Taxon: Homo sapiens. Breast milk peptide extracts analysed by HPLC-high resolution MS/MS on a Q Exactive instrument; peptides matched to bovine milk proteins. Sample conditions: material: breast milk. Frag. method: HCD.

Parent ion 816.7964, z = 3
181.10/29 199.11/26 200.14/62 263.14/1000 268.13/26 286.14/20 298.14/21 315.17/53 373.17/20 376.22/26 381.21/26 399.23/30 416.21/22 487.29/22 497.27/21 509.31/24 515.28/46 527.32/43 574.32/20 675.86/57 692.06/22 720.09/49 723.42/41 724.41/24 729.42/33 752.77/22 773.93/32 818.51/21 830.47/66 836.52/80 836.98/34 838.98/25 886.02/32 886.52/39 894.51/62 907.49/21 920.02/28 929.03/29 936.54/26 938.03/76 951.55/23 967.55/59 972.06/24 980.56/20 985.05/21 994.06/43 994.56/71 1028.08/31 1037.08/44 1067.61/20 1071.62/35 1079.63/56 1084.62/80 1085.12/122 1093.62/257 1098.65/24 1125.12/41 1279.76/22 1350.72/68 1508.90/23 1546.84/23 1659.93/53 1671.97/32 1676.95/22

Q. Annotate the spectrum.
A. 263.14 y2 +PF; 376.22 y3 +I; 574.32 y5 +PT; 1098.65 y10; 886.02 y16^2; 967.55 y17^2 +Y; 1067.61 y19^2 +TV; 1125.12 y20^2 +D; 200.14 b2 +AK; 315.17 b3 +D; 416.21 b4 +T; 515.28 b5 +V; 907.49 b8 +YTK; 1350.72 b12; 675.86 b12^2; 1546.84 b14 +PV; 773.93 b14^2; 1659.93 b15 +L; 830.47 b15^2; 894.51 b16^2 +K; 938.03 b17^2 +S; 1037.08 b19^2 +PT; 1093.62 b20^2 +I; 298.14 b3-NH3; 497.27 b5-H2O; 929.03 b17-H2O^2; 1028.08 b19-H2O^2; 1084.62 b20-H2O^2; 1085.12 b20-NH3^2; 487.29 a5; 181.10 int PT-H2O; 199.11 int PT; 268.13 int SPT-H2O; 286.14 int SPT; 399.23 int SPTI; 886.52 y16^2 13C

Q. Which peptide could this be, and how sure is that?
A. AKDTVYTKGRVMPVLKSPTIPF [0.99]

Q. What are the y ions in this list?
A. y2, y3, y5, y10, y16, y17, y19 and y20.

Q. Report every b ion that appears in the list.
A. b2, b3, b4, b5, b8, b12, b14, b15, b16, b17, b19 and b20.